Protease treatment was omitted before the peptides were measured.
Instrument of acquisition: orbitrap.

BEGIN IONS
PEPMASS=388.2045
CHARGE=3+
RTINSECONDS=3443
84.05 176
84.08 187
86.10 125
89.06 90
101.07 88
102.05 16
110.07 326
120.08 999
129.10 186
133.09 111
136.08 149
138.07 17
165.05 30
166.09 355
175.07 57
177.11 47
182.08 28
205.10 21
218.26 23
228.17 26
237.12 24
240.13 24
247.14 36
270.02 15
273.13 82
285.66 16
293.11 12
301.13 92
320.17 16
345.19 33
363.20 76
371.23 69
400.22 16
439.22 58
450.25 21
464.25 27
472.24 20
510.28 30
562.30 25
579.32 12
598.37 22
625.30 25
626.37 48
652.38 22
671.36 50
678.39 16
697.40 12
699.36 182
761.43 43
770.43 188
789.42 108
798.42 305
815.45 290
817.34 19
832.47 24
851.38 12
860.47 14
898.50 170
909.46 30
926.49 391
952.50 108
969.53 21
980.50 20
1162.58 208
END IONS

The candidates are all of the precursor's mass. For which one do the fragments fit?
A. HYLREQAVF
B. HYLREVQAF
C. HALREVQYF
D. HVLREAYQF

The answer is B, HYLREVQAF. The b and y ion matches total 5 for A, 8 for B, 1 for C and 2 for D.

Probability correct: 99%
Fragment annotation:
- imm E-18, 84.05
- imm L/I, 86.10
- imm Q, 101.07
- imm E, 102.05
- imm H, 110.07
- imm F, 120.08
- imm Y, 136.08
- y1, 166.09
- y2, 237.12
- a2, 273.13
- b4^2, 285.66
- b2, 301.13
- y4, 464.25
- YLRE internal, 562.30
- a5, 671.36
- b5, 699.36
- a6, 770.43
- b6, 798.42
- b7-17, 909.46
- b7, 926.49
- b8-17, 980.50